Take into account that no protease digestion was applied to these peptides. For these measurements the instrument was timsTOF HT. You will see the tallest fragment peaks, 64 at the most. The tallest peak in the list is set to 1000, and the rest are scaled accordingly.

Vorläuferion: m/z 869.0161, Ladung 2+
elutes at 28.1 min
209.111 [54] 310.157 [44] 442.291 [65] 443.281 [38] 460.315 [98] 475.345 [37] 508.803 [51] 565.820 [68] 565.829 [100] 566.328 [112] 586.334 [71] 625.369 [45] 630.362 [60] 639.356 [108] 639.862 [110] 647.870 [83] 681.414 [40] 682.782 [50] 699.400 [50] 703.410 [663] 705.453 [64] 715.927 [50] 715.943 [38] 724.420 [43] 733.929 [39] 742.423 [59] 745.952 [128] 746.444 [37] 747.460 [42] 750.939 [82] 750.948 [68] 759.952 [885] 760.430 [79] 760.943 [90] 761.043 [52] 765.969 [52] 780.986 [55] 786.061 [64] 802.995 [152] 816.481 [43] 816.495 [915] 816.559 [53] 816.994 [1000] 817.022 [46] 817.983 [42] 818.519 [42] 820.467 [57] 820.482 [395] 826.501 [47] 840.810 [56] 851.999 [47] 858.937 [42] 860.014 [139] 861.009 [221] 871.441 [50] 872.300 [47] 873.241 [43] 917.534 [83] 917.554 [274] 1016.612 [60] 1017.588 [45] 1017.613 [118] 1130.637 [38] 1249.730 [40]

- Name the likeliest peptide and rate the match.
  AHKLRVDPVNFKLLS
Confidence: 99%
Also possible: none in contention

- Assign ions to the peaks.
  816.994  b14^2+i
816.495  b14^2
759.952  b13^2
703.410  b12^2
820.482  b7
917.554  y8
860.014  p-H2O^2
566.328  y10^2
639.862  b11^2+i
639.356  b11^2
565.829  b10^2
460.315  y4
917.534  b8
586.334  internal PVNFK
750.948  b13-H2O^2
705.453  b6
630.362  b11-H2O^2
1016.612  b9
508.803  b9^2
443.281  y4-NH3
1130.637  b10

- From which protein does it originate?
  Hemoglobin subunit alpha (Hba, P01942), residues 89 to 103; it is shared, with other genes numbering 7.

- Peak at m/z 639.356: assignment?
  m/z 639.356 is b11^2: the first 11 residues (AHKLRVDPVNF), charge 2+.